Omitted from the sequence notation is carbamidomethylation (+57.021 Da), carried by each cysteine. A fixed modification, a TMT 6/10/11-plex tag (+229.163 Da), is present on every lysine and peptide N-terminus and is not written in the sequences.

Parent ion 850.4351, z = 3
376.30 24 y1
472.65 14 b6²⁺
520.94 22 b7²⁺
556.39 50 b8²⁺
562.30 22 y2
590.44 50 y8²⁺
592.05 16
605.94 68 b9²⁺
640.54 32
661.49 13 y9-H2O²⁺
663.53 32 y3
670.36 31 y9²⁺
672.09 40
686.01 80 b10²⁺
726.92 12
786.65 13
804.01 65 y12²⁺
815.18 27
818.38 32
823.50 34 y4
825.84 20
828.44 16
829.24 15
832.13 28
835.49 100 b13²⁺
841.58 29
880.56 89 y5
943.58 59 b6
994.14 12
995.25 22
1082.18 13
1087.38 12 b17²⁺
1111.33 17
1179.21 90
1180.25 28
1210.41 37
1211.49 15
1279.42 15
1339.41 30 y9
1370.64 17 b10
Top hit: REVESLPAVCPSDGCTWK (secure, 99%)
Modified residues: only the fixed ones; Precursor error: +0.6 ppm; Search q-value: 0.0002; Precursor neutral mass: 2548.283 Da; Residues the ladder does not order: R1-L6, P11-D13

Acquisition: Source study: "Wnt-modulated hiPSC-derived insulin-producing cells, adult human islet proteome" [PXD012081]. The sample was obtained from Homo sapiens. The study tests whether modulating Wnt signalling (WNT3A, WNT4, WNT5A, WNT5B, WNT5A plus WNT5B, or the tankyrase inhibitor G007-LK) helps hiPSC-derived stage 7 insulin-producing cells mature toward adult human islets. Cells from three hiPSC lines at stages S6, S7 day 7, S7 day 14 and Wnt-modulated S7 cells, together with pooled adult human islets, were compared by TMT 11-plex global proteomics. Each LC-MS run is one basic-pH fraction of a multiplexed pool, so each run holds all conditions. Protein digestion was performed with trypsin. The peptide ions were fragmented by CID; the mass spectrometer was Orbitrap Fusion. Fragment m/z values are accurate only to about 0.5.